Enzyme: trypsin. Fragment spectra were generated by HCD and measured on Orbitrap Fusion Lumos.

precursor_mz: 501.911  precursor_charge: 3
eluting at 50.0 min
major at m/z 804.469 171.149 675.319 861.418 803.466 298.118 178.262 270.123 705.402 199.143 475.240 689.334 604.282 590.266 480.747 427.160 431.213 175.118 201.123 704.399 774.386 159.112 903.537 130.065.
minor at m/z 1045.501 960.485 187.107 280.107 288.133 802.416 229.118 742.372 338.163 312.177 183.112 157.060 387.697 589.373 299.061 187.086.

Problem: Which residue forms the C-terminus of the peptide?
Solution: Residue: arginine (R).

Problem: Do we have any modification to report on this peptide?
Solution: Nope.

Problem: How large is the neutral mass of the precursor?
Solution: The calculation (m/z − 1.00728) × 3 returns 1502.711 Da.

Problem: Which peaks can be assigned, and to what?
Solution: [(175.118, "y1 +R"), (312.177, "y2 +H"), (475.240, "y3 +Y"), (604.282, "y4 +E"), (675.319, "y5 +A"), (338.163, "y5²⁺"), (774.386, "y6 +V"), (387.697, "y6²⁺"), (861.418, "y7 +S"), (431.213, "y7²⁺"), (960.485, "y8 +V"), (480.747, "y8²⁺"), (298.118, "b2-H2O"), (427.160, "b3-H2O"), (288.133, "a2")]

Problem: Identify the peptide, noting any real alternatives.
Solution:
* EWEVVSVAEYHR (almost certain)

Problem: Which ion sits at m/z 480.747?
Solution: The ion at m/z 480.747 is y8²⁺, corresponding to the last 8 residues (VSVAEYHR), charge 2+.

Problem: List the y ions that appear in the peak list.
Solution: y1, y2, y3, y4, y5, y6, y7 and y8.

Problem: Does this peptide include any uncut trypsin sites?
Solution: No site was missed.